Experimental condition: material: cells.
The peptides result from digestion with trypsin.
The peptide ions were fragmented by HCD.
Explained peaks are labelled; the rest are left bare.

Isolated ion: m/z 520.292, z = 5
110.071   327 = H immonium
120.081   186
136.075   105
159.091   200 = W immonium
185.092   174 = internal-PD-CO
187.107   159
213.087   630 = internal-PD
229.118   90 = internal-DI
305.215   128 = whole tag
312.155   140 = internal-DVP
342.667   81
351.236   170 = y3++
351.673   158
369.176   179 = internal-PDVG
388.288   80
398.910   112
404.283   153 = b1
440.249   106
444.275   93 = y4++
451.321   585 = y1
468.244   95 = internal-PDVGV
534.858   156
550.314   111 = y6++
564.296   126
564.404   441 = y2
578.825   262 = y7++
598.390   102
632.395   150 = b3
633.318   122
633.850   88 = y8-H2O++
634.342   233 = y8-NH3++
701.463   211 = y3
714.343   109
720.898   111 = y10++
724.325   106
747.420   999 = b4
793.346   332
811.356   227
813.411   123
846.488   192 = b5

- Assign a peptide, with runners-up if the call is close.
  [TMTpro]-VDIDVPDVGVQGPDWHLK[TMTpro]
Match confidence: 0.99

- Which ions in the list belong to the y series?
  y1, y2, y3, y4, y6, y7 and y10.

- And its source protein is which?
  Neuroblast differentiation-associated protein AHNAK (AHNAK, Q09666), residues 3004 to 3021.

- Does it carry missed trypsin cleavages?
  No, none.